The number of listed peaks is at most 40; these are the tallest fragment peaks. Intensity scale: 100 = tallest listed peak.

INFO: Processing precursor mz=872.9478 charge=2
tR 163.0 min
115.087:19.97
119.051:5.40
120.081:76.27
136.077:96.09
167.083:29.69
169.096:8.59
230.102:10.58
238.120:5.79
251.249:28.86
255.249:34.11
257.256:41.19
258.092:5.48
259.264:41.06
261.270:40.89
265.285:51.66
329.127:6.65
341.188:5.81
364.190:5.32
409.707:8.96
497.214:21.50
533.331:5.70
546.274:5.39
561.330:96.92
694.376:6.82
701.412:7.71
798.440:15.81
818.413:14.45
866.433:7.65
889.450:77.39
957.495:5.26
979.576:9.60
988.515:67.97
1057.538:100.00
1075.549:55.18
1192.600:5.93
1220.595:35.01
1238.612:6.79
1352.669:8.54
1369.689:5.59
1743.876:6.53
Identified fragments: 561.330 b3, 818.413 b5, 889.450 b6, 988.515 b7, 1075.549 b8, 1238.612 b9, 1057.538 b8-18, 1220.595 b9-18, 533.331 a3, 169.096 int AP, 258.092 int PC(cam), 329.127 int APC(cam), 120.081 Imm-F, 136.077 Imm-Y
Ranking:
#1 (tmtpro)-NAAPC(cam)AVSYLLFD - 0.99
Formula: C73[13C]7H122N16[15N]2O23S | Mass error: -0.9 ppm | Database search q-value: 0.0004 | Specificity: one end was not made by the enzyme | Order not fixed by the main ion series: N1-A3, P4-C5, L10-D13

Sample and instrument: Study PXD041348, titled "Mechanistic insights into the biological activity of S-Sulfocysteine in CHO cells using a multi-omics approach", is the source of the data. The analysed material came from Cricetulus griseus. Recorded for this sample: run type: fraction series; strain: CHO-K1 GS; material: cells; extract: tryptic peptides, high pH reversed-phase fraction; fraction: fraction 3. Proteins were proteolysed with trypsin. The instrument in this experiment was timsTOF Pro.